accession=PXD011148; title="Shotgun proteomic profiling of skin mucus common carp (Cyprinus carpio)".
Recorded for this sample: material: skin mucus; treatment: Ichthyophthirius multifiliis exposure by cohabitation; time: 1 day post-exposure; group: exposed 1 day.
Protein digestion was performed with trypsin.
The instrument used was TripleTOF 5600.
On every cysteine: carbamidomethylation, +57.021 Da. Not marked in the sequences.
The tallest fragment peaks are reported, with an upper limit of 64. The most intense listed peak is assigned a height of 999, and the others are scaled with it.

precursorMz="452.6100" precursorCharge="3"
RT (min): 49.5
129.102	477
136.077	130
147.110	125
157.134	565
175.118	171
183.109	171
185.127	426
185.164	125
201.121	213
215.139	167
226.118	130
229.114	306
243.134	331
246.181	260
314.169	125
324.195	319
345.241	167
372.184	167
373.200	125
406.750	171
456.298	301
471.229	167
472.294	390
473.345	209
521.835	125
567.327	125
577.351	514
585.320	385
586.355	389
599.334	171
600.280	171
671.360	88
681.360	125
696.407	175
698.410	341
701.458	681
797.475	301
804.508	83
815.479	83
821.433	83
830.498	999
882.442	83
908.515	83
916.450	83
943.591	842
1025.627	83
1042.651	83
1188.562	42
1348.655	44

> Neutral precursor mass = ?
It is 1354.808 Da, since (m/z − 1.00728) × 3 gives that value.

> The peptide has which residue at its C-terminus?
Lysine, written K.

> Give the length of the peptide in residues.
12 residues in total.

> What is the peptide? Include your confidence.
ALEVLEEVKVVK
Posterior probability: 0.99
Lower-ranked matches: none close

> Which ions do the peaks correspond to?
129.102 y1-H2O
147.110 y1
157.134 a2
185.127 b2
215.139 internal-LE-CO
243.134 internal-LE
246.181 y2
314.169 b3
406.750 y7-H2O²⁺
472.294 y8²⁺
473.345 y4
521.835 y9²⁺
577.351 y10-H2O²⁺
586.355 y10²⁺
701.458 y6
830.498 y7
943.591 y8
1025.627 y9-NH3
1042.651 y9

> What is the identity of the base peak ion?
The peak at m/z 830.498 is y7: the last 7 residues (EEVKVVK), charge 1+.

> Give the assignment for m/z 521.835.
The ion y9²⁺ accounts for m/z 521.835: the last 9 residues (VLEEVKVVK), charge 2+.

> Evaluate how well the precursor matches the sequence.
The computed m/z is 452.6097; the error is therefore +0.7 ppm.

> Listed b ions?
b2 and b3.